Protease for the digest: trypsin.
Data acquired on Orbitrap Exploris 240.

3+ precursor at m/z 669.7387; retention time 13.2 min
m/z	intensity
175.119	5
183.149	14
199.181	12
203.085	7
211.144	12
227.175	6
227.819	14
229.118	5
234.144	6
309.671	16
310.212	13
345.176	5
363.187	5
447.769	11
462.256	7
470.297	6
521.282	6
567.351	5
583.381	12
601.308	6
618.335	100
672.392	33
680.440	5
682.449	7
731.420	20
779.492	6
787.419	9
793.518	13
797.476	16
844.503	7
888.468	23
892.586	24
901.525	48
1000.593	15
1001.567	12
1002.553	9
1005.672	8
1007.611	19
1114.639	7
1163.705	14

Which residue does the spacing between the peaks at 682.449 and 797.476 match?
For a gap of 115.027, the match is aspartate (D), with residue mass 115.027.

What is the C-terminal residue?
It is arginine (R).

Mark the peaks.
618.335 y5 | 901.525 y8 | 731.420 y6 | 1007.611 b9 | 797.476 b7 | 309.671 y5^2 | 1000.593 y9 | 1163.705 b11 | 183.149 internal PL-CO | 310.212 internal PLV | 199.181 a2 | 211.144 internal PL | 583.381 b5 | 447.769 b8^2 | 844.503 y7 | 682.449 b6 | 470.297 internal IKVE | 227.175 b2 | 521.282 y4 | 601.308 y5-NH3 | 175.119 y1 | 229.118 internal VE

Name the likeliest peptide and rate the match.
IIKVEVDPLVGLLPFQAR - 0.99